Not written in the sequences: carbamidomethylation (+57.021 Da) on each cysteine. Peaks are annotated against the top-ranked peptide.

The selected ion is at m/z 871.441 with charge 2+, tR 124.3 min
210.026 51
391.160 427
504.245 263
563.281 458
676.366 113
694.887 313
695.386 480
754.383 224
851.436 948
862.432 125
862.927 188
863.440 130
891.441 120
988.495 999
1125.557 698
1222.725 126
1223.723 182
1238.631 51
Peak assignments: 851.436 is y8; 988.495 is y9; 1125.557 is y10; 563.281 is y10²⁺; 1238.631 is y11; 676.366 is y12²⁺; 391.160 is b3; 504.245 is b4; 754.383 is b6; 891.441 is b7; 862.432 is prec-H2O²⁺; 862.927 is prec-NH3²⁺
Best candidate: FQDLLHHGGFNVTTR
Assignment confidence: 90%
Runners-up: nothing close
Calculated mass: 1740.8696 Da
Bonds covered: 5 of 14
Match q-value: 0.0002
Precursor neutral mass: 1740.867 Da

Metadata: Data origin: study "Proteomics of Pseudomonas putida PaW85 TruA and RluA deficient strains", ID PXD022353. Sample from Pseudomonas putida KT2440. Conditions of this sample: strain: PaW85 (KT2440 isogenic); material: whole cells; genotype: truA deletion; medium: M9 glucose + casamino acids; time: mid-log phase. The proteins had been digested by trypsin. Measurements were performed with LTQ Orbitrap XL as the instrument.